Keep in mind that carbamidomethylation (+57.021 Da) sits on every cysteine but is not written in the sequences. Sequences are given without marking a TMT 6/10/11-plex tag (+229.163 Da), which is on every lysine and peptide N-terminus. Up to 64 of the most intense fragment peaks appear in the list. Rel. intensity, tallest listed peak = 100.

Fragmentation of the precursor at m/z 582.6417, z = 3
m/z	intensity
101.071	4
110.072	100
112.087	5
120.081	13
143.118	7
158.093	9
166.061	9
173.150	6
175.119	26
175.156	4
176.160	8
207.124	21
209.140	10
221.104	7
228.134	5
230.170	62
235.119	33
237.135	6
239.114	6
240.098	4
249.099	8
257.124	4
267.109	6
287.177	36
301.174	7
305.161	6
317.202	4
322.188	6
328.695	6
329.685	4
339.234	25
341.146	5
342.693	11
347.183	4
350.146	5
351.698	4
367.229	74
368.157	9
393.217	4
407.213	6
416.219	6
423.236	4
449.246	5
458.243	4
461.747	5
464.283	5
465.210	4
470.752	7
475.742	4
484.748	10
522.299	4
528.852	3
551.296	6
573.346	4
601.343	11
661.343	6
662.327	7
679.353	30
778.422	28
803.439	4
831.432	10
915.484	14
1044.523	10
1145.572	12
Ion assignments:
| m/z | ion |
|---|---|
| 175.12 | y_1 |
| 322.19 | y_2 |
| 423.24 | y_3 |
| 551.30 | y_4 |
| 679.35 | y_5 |
| 778.42 | y_6 |
| 915.48 | y_7 |
| 458.24 | y_7(2+) |
| 1044.52 | y_8 |
| 1145.57 | y_9 |
| 367.23 | b_1 |
| 464.28 | b_2 |
| 601.34 | b_3 |
| 301.17 | b_3(2+) |
| 351.70 | b_4(2+) |
| 831.43 | b_5 |
| 416.22 | b_5(2+) |
| 484.75 | b_6(2+) |
| 158.09 | y_1-NH3 |
| 305.16 | y_2-NH3 |
| 661.34 | y_5-H2O |
| 662.33 | y_5-NH3 |
| 342.69 | b_4-H2O(2+) |
| 407.21 | b_5-H2O(2+) |
| 475.74 | b_6-H2O(2+) |
| 339.23 | a_1 |
| 573.35 | a_3 |
| 803.44 | a_5 |
| 207.12 | int(PH-CO) |
| 209.14 | int(HV-CO) |
| 221.10 | int(HT-H2O) |
| 228.13 | int(VQ) |
| 235.12 | int(PH) |
| 237.14 | int(HV) |
| 239.11 | int(HT) |
| 249.10 | int(EH-H2O) |
| 257.12 | int(QQ) |
| 267.11 | int(EH) |
| 350.15 | int(HTE-H2O) |
| 368.16 | int(HTE) |
| 465.21 | int(PHTE) |
| 101.07 | immonium Q |
| 110.07 | immonium H |
| 112.09 | immonium R-NH3 |
| 120.08 | immonium F |
| 230.17 | tag ion |
Proposed sequence: HPHTEHVQQTFR, probability 0.99
Elemental formula: C74[13C]4H117N24[15N]O21; Precursor error: +4.1 ppm; Explained intensity: 84%; Backbone bonds with an ion: 11 of 11; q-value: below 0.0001; Source protein: Heat shock protein beta-7 (Hspb7, P35385); Species: Mus musculus; Precursor neutral mass: 1744.903 Da; Order not fixed by the main ion series: none

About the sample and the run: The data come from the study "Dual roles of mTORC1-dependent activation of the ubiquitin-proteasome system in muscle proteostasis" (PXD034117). This one is from Mus musculus. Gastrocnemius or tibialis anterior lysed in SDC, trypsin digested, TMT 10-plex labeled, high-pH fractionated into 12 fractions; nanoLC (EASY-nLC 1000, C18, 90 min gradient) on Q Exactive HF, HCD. Sample details: material: skeletal muscle. Protein cleavage by trypsin. Mass spectrometer: Q Exactive HF.